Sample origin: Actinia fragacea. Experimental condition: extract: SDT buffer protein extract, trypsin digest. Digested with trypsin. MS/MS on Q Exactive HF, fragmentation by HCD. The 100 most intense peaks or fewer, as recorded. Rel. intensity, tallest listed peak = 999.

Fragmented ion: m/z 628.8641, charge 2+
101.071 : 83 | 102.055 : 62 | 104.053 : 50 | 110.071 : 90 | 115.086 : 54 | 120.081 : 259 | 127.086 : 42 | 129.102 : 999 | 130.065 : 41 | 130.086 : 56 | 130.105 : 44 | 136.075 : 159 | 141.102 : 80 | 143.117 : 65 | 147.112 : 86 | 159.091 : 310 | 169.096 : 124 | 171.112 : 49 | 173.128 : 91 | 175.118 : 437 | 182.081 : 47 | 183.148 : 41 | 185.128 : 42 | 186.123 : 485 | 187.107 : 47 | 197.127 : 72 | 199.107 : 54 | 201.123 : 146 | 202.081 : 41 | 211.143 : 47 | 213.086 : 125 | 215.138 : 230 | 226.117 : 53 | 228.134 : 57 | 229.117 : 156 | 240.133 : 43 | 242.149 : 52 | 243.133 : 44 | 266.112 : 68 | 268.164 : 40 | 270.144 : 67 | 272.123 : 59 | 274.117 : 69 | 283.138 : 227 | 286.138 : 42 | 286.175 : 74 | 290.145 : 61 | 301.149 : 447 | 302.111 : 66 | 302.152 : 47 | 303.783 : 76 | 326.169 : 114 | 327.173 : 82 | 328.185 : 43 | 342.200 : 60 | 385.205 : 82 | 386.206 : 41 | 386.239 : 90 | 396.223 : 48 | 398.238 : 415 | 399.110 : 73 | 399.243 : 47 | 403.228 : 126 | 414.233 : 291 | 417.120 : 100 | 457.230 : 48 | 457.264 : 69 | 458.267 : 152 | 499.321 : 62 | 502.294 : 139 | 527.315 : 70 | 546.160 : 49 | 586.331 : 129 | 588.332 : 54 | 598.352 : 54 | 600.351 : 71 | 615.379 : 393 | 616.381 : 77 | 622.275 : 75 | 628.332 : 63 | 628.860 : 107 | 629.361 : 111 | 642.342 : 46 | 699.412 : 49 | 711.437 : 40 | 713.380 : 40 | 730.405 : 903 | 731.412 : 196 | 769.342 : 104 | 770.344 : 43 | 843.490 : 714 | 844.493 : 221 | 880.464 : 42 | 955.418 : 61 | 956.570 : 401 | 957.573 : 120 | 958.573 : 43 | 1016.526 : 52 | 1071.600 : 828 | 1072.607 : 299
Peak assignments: y1 175.12; y2 290.15; y3 403.23; y4 502.29; y5 615.38; y6 730.41; y7 843.49; y8 956.57; y9 1071.60; y10++ 600.35; b2 186.12; b3 301.15; b4 414.23; b5 527.32; b6 642.34; y5-NH3 598.35; y6-NH3 713.38; b2-NH3 169.10; b3-H2O 283.14; b4-H2O 396.22; a4 386.24; a5 499.32; precursor++ 628.86; int DL-CO 201.12; int DL 229.12; int DLV 328.19; int DLI 342.20; int DLID 457.23; b3 isotope 302.15; y5 isotope 616.38; precursor++ isotope 629.36; y6 isotope 731.41; y7 isotope 844.49; y8 isotope 957.57; y8 2nd isotope 958.57; y9 isotope 1072.61
Sequences that fit:
* GKDLIDLVLDR - confident
Formula: C55H97N15O18
Calculated mass: 1255.7136 Da
Intensity explained: 56%
Protein match: Tubulin alpha chain (LOC116288695, A0A6P8H7A4)
Observed mass: 1255.714 Da
Peptide ends: one end was not made by the enzyme
Order not shown by the fragments: none